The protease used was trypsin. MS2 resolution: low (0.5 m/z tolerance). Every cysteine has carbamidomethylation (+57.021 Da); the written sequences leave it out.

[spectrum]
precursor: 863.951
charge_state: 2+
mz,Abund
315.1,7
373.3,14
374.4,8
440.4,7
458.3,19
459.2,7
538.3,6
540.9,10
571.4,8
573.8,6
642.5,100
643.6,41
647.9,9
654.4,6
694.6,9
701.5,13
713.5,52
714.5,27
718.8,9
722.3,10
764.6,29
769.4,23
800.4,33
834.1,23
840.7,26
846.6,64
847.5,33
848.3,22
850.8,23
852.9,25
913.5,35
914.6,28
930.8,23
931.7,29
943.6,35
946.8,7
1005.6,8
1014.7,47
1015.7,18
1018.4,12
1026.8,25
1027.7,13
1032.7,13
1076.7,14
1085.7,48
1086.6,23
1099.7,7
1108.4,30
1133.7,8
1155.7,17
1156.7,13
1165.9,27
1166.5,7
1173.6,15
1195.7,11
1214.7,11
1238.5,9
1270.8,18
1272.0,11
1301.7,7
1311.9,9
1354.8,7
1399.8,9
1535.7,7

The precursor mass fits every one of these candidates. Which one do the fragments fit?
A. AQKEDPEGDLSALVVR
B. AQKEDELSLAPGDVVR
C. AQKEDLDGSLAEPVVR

AQKEDELSLAPGDVVR (B). b and y ions matched: 6 for A, 13 for B and 7 for C.

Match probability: 99%
Annotated peaks:
373.3  y_3
642.5  y_6
713.5  y_7
913.5  y_9
1026.8  y_10
1155.7  y_11
1270.8  y_12
1399.8  y_13
764.6  y_14(2+)
701.5  b_6
1014.7  b_9
1085.7  b_10
1354.8  b_13
440.4  b_4-NH3
1535.7  b_15-NH3
643.6  y_6 13C
714.5  y_7 13C
1015.7  b_9 13C
1027.7  y_10 13C
1086.6  b_10 13C
1156.7  y_11 13C